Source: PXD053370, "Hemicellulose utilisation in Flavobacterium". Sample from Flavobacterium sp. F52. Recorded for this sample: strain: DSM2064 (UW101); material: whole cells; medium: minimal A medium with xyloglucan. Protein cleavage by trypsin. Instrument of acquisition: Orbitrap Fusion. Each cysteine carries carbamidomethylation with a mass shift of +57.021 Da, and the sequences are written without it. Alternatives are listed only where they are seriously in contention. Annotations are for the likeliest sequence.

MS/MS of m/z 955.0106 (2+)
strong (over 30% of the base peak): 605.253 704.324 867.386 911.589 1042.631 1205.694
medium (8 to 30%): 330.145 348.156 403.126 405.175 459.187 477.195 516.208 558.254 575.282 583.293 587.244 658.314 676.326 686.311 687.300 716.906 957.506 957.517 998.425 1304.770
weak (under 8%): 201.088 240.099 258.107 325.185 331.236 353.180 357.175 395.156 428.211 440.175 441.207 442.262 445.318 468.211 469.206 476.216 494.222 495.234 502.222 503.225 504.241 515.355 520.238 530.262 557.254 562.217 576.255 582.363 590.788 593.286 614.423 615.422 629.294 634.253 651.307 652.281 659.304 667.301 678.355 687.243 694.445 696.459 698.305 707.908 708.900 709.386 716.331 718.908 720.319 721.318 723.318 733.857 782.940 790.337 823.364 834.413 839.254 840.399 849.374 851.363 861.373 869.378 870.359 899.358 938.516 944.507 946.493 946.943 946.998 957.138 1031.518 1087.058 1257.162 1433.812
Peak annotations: 331.236 (y(3)+); 515.355 (y(5)+); 614.423 (y(6)+); 911.589 (y(9)+); 1042.631 (y(10)+); 1205.694 (y(11)+); 1304.770 (y(12)+); 716.906 (y(13)++); 201.088 (b(2)+); 348.156 (b(3)+); 477.195 (b(4)+); 605.253 (b(5)+); 704.324 (b(6)+); 867.386 (b(7)+); 998.425 (b(8)+); 707.908 (y(13)-H2O++); 330.145 (b(3)-H2O+); 459.187 (b(4)-H2O+); 587.244 (b(5)-H2O+); 686.311 (b(6)-H2O+); 687.300 (b(6)-NH3+); 849.374 (b(7)-H2O+); 676.326 (a(6)+); 946.493 (prec-NH3++); 240.099 (internal EQ-H2O); 258.107 (internal EQ); 357.175 (internal EQV); 405.175 (internal FEQ); 476.216 (internal AFEQ); 504.241 (internal FEQV); 520.238 (internal EQVY); 946.998 (prec-NH3++ 13C)
Peptide matches:
1. EAFEQVYMPSLVALIAK (confidence 99%)
Modified residues: none
Theoretical neutral mass: 1908.0067 Da
Matched intensity: 65%
Order not shown by the fragments: E1-A2, P9-L11, A13-L14, I15-K17